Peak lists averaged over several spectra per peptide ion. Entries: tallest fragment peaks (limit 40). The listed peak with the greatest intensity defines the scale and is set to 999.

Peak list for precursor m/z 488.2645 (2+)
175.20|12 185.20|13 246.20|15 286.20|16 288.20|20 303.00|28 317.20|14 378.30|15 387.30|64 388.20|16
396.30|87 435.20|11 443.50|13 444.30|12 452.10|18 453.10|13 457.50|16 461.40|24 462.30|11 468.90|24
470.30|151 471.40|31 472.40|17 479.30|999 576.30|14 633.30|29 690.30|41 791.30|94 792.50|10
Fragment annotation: y2 246.20 | y3 317.20 | y7 633.30 | y8 690.30 | y9 791.30 | y9^2+ 396.30 | y9-H2O^2+ 387.30 | b6-NH3 470.30 | prec-H2O^2+ 479.30
Suggested sequence: LATGGSTAAAR - firm, 99%
Molecular formula: C39H70N14O15
Calculated monoisotopic mass: 974.5145 Da
Explained intensity: 82%
Source protein: Myosin-1 (myo1, Q9Y7Z8)
Position in protein: 974-984
Residues whose order the peaks leave open: L1-A2, G5-A8, A10-R11

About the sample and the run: In terms of species, the sample is from Schizosaccharomyces pombe. Note that fragmentation was by CID. Low-resolution MS/MS; allow 0.5 m/z on fragment masses.